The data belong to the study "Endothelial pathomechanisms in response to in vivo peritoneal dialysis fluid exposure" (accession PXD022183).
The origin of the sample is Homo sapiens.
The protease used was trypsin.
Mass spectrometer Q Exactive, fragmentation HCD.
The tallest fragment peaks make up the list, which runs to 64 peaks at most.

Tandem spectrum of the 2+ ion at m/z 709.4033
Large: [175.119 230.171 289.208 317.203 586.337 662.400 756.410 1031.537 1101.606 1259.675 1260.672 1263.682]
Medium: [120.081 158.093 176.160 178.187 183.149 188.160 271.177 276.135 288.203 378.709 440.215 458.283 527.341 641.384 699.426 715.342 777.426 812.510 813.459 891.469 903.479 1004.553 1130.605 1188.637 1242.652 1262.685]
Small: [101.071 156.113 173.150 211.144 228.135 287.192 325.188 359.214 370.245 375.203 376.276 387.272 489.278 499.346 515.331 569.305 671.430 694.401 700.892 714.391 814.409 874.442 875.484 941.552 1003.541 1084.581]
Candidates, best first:
* (tmt)-SPLNDFQVLR	99%
PTMs: a TMT 6/10/11-plex tag on the N-terminus; Error: -0.5 ppm; Bonds covered: 9 of 9; Protein match: Hepatocyte growth factor-like protein (MST1, P26927); Organism: Homo sapiens; Neutral mass: 1416.792 Da; Order not fixed by the main ion series: none
Fragment matches: 101.071 imm(Q); 120.081 imm(F); 158.093 y1-NH3; 175.119 y1; 183.149 int(PL-CO); 211.144 int(PL); 228.135 int(LN); 230.171 whole tag; 271.177 y2-NH3; 276.135 int(FQ); 288.203 y2; 289.208 a1; 317.203 b1; 325.188 int(PLN); 370.245 y3-NH3; 375.203 int(FQV); 387.272 y3; 440.215 int(PLND); 499.346 a3; 515.331 y4; 527.341 b3; 641.384 b4; 662.400 y5; 700.892 precursor-NH3^2; 715.342 int(PLNDFQ); 756.410 b5; 777.426 y6; 874.442 y7-NH3; 875.484 a6; 891.469 y7; 903.479 b6; 1003.541 a7; 1004.553 y8; 1031.537 b7; 1084.581 y9-NH3; 1101.606 y9; 1130.605 b8